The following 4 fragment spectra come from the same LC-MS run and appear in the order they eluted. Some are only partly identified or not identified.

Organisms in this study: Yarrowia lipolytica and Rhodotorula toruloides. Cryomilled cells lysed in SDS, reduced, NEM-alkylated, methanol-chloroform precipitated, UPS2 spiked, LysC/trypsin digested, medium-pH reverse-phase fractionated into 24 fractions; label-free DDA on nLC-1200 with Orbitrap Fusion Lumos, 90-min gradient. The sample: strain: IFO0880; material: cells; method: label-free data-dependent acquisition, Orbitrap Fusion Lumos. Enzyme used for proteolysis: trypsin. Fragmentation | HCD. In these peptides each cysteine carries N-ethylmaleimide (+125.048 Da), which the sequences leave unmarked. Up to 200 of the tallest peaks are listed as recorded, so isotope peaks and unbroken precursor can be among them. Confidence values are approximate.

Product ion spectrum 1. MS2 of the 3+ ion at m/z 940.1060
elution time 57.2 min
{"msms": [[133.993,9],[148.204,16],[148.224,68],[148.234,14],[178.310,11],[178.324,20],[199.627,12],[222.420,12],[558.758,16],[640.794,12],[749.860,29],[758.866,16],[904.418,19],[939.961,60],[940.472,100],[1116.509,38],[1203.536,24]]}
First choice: TNHFGHTGYISTVTVSPDGSLCASGGK (60%)
Annotated peaks: 558.76 y11++; 749.86 b14-H2O++; 758.87 b14++; 904.42 y9+; 1116.51 y11+; 1203.54 y12+

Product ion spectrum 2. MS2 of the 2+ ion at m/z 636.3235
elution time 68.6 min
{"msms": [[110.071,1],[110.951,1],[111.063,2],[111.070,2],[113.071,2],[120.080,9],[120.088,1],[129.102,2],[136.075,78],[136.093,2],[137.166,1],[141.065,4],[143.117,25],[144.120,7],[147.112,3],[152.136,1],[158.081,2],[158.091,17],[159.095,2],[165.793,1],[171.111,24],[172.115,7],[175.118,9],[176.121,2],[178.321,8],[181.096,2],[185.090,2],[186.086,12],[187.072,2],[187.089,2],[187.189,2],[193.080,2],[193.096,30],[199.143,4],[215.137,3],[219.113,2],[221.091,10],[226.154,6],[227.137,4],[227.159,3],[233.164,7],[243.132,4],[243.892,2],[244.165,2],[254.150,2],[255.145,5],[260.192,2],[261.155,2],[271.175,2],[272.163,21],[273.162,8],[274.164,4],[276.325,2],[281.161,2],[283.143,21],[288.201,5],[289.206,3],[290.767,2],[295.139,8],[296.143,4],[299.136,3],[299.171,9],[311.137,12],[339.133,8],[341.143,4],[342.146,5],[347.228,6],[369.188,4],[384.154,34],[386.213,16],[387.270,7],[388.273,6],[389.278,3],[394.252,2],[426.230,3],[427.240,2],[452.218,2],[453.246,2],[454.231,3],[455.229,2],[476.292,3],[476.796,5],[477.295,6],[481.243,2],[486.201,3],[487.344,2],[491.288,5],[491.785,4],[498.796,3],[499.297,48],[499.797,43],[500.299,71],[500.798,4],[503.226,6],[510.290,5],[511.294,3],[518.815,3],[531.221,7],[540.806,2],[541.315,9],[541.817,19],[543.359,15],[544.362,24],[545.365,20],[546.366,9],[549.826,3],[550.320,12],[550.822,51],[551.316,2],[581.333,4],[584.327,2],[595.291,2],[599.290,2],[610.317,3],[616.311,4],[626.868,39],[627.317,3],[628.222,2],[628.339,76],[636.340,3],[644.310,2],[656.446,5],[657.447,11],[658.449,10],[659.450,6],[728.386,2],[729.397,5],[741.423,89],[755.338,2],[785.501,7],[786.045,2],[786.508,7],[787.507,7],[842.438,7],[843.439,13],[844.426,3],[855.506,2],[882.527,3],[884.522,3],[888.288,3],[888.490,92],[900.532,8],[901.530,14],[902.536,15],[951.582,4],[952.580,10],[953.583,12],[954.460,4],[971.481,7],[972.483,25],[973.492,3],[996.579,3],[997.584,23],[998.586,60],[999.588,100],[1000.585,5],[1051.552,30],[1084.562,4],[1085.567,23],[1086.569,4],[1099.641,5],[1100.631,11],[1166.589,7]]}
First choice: GYYFIEINPR (99%)
Annotated peaks: 120.08 imm F; 136.08 imm Y; 158.09 y1-NH3+; 159.10 y1-NH3+ M+1; 175.12 y1+; 176.12 y1+ M+1; 193.10 a2+; 221.09 b2+; 255.15 y2-NH3+; 369.19 y3-NH3+; 384.15 b3+; 386.21 y3+; 454.23 int EINP; 499.30 y4+; 503.23 a4+; 531.22 b4+; 616.31 a5+; 627.32 parent-H2O++; 628.34 y5+; 644.31 b5+; 741.42 y6+; 755.34 b6-H2O+; 888.49 y7+; 1051.55 y8+

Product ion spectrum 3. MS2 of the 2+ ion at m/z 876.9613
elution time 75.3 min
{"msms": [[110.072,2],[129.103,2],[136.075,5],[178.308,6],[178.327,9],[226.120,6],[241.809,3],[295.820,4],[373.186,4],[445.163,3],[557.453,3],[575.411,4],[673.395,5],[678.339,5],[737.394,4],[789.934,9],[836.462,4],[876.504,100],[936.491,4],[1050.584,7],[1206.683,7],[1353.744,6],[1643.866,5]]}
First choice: SSPQFGVTLVAYENLK (90%)
Annotated peaks: 129.10 y1-H2O+; 136.08 imm Y; 737.39 y6+; 789.93 y14++; 836.46 y7+; 1050.58 y9+; 1206.68 y11+; 1353.74 y12+

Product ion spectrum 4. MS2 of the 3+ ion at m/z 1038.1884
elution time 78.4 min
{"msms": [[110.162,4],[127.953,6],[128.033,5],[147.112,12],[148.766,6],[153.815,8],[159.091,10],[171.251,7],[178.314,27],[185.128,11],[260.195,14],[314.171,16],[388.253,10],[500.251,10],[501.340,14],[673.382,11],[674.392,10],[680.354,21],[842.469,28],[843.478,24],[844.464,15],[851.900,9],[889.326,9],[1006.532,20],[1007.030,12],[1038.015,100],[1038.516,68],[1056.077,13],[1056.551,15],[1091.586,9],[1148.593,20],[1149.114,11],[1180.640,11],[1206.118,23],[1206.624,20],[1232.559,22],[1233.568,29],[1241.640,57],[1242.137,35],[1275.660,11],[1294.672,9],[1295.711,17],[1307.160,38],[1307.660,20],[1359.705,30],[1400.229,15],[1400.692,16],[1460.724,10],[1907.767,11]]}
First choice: LAEWMADNAVTVTHLTPAM(ox)GQLLSAQATR (90%)
Annotated peaks: 159.09 imm W; 185.13 b2+; 314.17 b3+; 500.25 b4+; 680.35 y13++; 842.47 y8-NH3+; 843.48 y8-NH3+ M+1; 1006.53 y19++; 1007.03 y19++ M+1; 1056.08 y20++; 1091.59 y21++; 1148.59 y22++; 1206.12 y23++; 1206.62 y23++ M+1; 1241.64 y24++; 1242.14 y24++ M+1; 1295.71 y13-CH4SO+; 1307.16 y25++; 1307.66 y25++ M+1; 1359.71 y13+